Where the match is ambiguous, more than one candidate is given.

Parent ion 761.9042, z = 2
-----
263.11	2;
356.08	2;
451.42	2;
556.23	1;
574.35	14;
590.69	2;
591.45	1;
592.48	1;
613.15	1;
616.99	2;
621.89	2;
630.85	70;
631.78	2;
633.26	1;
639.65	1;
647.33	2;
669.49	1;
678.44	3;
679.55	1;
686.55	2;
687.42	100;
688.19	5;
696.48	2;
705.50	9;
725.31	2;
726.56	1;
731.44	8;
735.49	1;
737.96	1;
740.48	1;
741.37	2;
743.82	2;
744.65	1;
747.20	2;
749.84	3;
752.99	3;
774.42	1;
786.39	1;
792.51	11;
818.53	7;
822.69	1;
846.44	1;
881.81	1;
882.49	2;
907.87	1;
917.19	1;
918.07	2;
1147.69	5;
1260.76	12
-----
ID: [TMTpro]-DATLSPEEILM
Certainty: 99%
Modified residues: a TMTpro tag on the N-terminus
Chemical formula: C60[13C]7H112N12[15N]2O23S
Mass error: +1.1 ppm
Bonds covered: 4 of 10
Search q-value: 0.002
Protein match: Phosphoribosylformylglycinamidine synthase subunit PurL (purL, A0A5P2ARK6)
Position in protein: 310-320
Taxon: Streptomyces venezuelae
Order not fixed by the main ion series: D1-L4, P6-E8, L10-M11
Fragment matches:
-----
263.11	2 y2;
356.08	2 ?;
451.42	2 ?;
556.23	1 ?;
574.35	14 b3-H2O;
590.69	2 ?;
591.45	1 ?;
592.48	1 ?;
613.15	1 ?;
616.99	2 ?;
621.89	2 ?;
630.85	70 ?;
631.78	2 ?;
633.26	1 ?;
639.65	1 ?;
647.33	2 ?;
669.49	1 ?;
678.44	3 ?;
679.55	1 ?;
686.55	2 ?;
687.42	100 b4-H2O;
688.19	5 ?;
696.48	2 ?;
705.50	9 b4;
725.31	2 ?;
726.56	1 ?;
731.44	8 y6;
735.49	1 ?;
737.96	1 ?;
740.48	1 ?;
741.37	2 ?;
743.82	2 ?;
744.65	1 ?;
747.20	2 ?;
749.84	3 ?;
752.99	3 p-H2O++;
774.42	1 ?;
786.39	1 ?;
792.51	11 b5;
818.53	7 y7;
822.69	1 ?;
846.44	1 ?;
881.81	1 ?;
882.49	2 ?;
907.87	1 ?;
917.19	1 ?;
918.07	2 ?;
1147.69	5 b8;
1260.76	12 b9
-----

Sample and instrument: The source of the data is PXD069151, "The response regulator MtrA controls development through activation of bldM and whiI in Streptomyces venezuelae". The biological material was derived from Streptomyces venezuelae. Sample details: strain: NRRL B-65442; material: mycelium from agar colonies; time: 5 days; mixed channels: wild type and mtrA deletion, each on MYM agar and R2YE agar; genome: NZ_CP018074.1. Enzyme: trypsin. Fragmentation was carried out by CID, with Orbitrap Eclipse as the instrument. Fragment masses are of low resolution, good to about 0.5 m/z.